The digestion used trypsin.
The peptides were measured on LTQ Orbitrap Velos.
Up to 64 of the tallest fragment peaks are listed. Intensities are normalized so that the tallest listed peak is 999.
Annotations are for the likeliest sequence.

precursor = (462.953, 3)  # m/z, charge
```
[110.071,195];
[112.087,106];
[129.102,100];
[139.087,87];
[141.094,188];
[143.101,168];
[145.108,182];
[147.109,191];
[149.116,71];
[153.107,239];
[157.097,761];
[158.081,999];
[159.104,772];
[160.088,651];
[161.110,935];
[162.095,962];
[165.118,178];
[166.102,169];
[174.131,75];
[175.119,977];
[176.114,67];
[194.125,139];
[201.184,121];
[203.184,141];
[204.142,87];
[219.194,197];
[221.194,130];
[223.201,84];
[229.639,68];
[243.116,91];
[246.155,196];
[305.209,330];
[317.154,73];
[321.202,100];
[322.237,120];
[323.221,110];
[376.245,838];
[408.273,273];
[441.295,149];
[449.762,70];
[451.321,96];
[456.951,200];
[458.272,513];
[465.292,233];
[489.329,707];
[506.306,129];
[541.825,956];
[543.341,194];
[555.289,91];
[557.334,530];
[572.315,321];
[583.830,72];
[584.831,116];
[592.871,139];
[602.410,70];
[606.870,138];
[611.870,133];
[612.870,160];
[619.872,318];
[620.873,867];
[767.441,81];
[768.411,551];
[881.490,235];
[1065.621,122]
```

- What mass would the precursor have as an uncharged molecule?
  Applying (m/z − 1.00728) × 3 yields 1385.837 Da.

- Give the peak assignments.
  {"y1 +R": 175.119, "y4 +PSV": 458.272, "y4²⁺": 229.639, "y5 +N": 572.315, "y8²⁺ +IGR": 449.762, "y9²⁺ +I": 506.306, "b1 +[iTRAQ8plex]-A": 376.245, "b2 +I": 489.329, "b3 +I": 602.410, "b5²⁺ +GR": 408.273, "b6²⁺ +N": 465.292, "b8²⁺ +PS": 557.334, "b9²⁺ +V": 606.870, "y5-NH3": 555.289, "y7-NH3": 768.411, "y8-NH3": 881.490, "parent-H2O³⁺": 456.951, "immonium R-NH3": 112.087, "tag ion": 305.209}

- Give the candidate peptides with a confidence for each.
    [iTRAQ8plex]-AIIGRNPSVR 99%

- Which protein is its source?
  ATPase dynein-related AAA domain-containing protein (PTTT1_LOCUS49650, A0A8J9X9P3), residues 190 to 199.

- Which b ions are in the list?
  b1, b2, b3, b5, b6, b8 and b9.